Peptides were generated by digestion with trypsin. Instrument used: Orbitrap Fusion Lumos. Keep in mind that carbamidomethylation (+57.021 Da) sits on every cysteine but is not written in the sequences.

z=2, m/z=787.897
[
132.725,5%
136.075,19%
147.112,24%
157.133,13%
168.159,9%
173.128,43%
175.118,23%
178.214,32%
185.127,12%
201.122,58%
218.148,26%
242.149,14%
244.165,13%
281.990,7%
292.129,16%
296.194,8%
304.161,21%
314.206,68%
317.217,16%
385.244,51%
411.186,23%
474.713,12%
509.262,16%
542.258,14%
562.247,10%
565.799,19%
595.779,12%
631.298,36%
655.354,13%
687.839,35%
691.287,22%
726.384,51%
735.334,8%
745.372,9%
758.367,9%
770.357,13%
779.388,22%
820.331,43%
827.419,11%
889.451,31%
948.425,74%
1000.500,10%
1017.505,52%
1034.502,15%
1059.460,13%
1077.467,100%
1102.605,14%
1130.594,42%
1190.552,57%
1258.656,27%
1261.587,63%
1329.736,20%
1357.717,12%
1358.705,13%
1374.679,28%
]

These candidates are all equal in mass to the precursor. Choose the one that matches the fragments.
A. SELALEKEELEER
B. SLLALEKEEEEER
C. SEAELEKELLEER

The answer is B, SLLALEKEEEEER. Matched b and y ions stand at 3 for A, 17 for B and 3 for C.

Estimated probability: 0.99
Identified fragments:
157.133 internal-LA-28
173.128 a2
175.118 y1
185.127 internal-LA
201.122 b2
296.194 b3-18
304.161 y2
314.206 b3
385.244 b4
474.713 y7(2+)
562.247 y4
595.779 y9(2+)
631.298 y10(2+)
687.839 y11(2+)
691.287 y5
779.388 prec-17(2+)
820.331 y6
948.425 y7
1059.460 y8-18
1077.467 y8
1190.552 y9
1261.587 y10
1374.679 y11
Likely interfering peptide: RAQADLAYQLQVAK [z=2] - y1 147.112, y2 218.148, y3 317.217, b6 655.354, b7 726.384, b8 889.451, b9 1017.505, b10 1130.594, b11 1258.656, b12 1357.717